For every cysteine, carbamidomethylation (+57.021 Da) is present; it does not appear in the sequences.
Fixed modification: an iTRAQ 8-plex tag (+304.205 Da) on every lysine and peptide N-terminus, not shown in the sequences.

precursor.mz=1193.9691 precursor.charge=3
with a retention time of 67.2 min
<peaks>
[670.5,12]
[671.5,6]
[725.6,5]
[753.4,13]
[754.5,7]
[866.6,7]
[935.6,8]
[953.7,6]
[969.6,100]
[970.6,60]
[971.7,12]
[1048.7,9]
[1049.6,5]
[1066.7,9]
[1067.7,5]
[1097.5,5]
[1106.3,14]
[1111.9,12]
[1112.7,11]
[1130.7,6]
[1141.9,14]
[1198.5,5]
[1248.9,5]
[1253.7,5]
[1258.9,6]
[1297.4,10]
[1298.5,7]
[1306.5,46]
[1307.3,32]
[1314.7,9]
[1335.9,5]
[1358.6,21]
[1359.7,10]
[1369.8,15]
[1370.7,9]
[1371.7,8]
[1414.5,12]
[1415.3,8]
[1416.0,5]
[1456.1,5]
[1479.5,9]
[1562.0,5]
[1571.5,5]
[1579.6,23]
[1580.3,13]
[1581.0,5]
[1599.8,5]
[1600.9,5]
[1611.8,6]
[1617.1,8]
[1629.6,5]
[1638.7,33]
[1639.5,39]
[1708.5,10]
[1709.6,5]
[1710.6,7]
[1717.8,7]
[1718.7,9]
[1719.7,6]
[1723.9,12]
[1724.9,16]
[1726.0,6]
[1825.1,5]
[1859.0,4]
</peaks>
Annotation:
| m/z | ion |
|---|---|
| 670.5 | y6 |
| 969.6 | y9 +GLE |
| 1369.8 | y13 |
| 1723.9 | y16 +PQE |
| 1825.1 | y17 +T |
| 1111.9 | y20++ +LQR |
| 1414.5 | y25++ |
| 753.4 | b3 +TW[Dioxidation]E |
| 866.6 | b4 +L |
| 1358.6 | b8 |
| 1599.8 | b10 +LQ |
| 1106.3 | b15++ |
| 1141.9 | b16++ +A |
| 1306.5 | b19++ +ITD |
| 1562.0 | b24++ |
| 1297.4 | b19-H2O++ |
| 1066.7 | b6 or y10-H2O |
| 671.5 | y6 iso1 |
| 754.5 | b3 iso1 |
| 970.6 | y9 iso1 |
| 1359.7 | b8 iso1 |
| 1370.7 | y13 iso1 |
| 1600.9 | b10 iso1 |
Proposed sequence: TW[Dioxidation]ELSLYELQRTPQEAITDGLEIVVSPR
Match confidence: 85%
Molecular formula: C152[13C]7H255N40[15N]O52
Calculated mass: 3578.8775 Da
Error: +2.2 ppm
Explained intensity: 51%
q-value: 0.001
Protein match: E3 ubiquitin-protein ligase RING2 (Rnf2, Q4KLY4)
Measured neutral mass: 3578.885 Da
Residues whose order the peaks leave open: T1-E3, S5-E8, L9-Q10, P13-E15, I17-D19, G20-E22, I23-V24, V25-R28

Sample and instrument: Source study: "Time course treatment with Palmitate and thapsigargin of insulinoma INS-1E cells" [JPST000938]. The sample was sourced from Rattus rattus. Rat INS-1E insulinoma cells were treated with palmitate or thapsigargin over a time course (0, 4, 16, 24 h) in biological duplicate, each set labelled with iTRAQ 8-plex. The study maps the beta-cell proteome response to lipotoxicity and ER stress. Recorded for this sample: material: INS-1E insulinoma cells; strain: INS-1E. Enzyme: trypsin. Instrument: LTQ Orbitrap Velos, CID. MS2 resolution: low (0.5 m/z tolerance).